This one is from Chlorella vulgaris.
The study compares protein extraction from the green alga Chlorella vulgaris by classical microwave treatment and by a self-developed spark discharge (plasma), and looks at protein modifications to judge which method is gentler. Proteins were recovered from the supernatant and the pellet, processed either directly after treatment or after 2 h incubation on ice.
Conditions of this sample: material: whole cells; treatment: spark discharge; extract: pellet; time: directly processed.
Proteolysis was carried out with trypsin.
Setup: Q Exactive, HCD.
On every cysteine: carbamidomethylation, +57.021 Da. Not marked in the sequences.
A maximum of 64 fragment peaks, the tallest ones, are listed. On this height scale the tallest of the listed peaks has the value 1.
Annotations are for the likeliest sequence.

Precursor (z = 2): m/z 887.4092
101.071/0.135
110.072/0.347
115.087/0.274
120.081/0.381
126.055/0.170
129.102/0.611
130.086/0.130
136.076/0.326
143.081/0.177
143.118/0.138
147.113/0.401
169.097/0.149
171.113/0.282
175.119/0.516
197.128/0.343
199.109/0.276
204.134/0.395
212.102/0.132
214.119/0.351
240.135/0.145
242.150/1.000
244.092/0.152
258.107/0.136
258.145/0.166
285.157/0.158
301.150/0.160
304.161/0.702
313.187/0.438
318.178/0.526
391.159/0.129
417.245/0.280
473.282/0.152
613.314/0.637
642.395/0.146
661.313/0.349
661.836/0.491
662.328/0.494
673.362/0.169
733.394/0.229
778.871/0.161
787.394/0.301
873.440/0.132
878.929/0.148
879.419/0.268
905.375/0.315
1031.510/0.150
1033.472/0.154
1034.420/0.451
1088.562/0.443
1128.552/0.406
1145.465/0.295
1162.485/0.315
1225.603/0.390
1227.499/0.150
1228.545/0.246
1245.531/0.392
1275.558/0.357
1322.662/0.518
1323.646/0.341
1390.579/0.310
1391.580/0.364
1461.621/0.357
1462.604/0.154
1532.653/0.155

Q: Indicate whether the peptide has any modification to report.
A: No, there is none to report.

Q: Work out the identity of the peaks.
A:
y1 +R	175.119
y2 +E	304.161
y5 +ELD	661.313
y7 +ED	905.375
y8 +E	1034.420
y9 +Q	1162.485
y10 +L	1275.558
y11 +D	1390.579
y12 +A	1461.621
y13 +A	1532.653
b2 +AA	143.081
b3 +V	242.150
b4 +A	313.187
y9-NH3	1145.465
a2	115.087
int. AAD	258.107
imm. Q	101.071
y11 13C	1391.580

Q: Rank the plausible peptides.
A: AAVAADLQEEDELDER (0.99)

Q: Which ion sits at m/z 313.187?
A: The peak at m/z 313.187 is the ion b4, which here means the first 4 residues (AAVA), charge 1+.

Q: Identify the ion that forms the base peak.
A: The ion observed at m/z 242.150 is b3. It represents the first 3 residues (AAV), charge 1+.

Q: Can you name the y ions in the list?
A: y1, y2, y5, y7, y8, y9, y10, y11, y12 and y13.

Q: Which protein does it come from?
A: TOG domain-containing protein (D9Q98_006396, A0A9D4YV99), residues 22 to 37.